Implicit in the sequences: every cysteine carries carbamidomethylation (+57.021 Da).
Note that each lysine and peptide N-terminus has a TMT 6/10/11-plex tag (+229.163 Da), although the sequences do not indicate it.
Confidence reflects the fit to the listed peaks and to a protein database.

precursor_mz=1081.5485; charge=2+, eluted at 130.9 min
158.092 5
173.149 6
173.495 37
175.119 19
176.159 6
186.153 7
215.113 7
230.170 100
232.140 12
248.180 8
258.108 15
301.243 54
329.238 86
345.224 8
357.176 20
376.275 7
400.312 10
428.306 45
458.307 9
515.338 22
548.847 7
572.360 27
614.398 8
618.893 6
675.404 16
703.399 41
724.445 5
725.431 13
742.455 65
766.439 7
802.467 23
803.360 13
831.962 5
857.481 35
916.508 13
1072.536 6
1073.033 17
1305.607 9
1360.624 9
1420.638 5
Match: VVSGMVNCNDDQGVLLGR 0.99
Formula: C86[13C]4H153N26[15N]O30S2; Monoisotopic mass: 2161.0823 Da; Bond coverage: 14 of 17; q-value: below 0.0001; Taxon: Sus scrofa; Measured neutral mass: 2161.082 Da; Stretches of unproven order: C8-D10, G13-V14
Fragment assignments: 158.09 = y1-NH3 | 175.12 = y1 | 215.11 = y2-NH3 | 230.17 = cleaved tag | 232.14 = y2 | 301.24 = a1 | 329.24 = b1 | 345.22 = y3 | 400.31 = a2 | 428.31 = b2 | 458.31 = y4 | 515.34 = b3 | 572.36 = b4 | 614.40 = y6 | 675.40 = a5 | 703.40 = b5 | 725.43 = y7-NH3 | 742.46 = y7 | 802.47 = b6 | 857.48 = y8 | 916.51 = b7 | 1072.54 = precursor-H2O 2+ | 1073.03 = precursor-NH3 2+ | 1305.61 = b10 | 1360.62 = y12 | 1420.64 = b11

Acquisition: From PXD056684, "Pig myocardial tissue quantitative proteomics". In terms of species, the sample is from Sus scrofa domesticus. Digestion: trypsin. Instrument used: Orbitrap Fusion. Fragmentation used: HCD.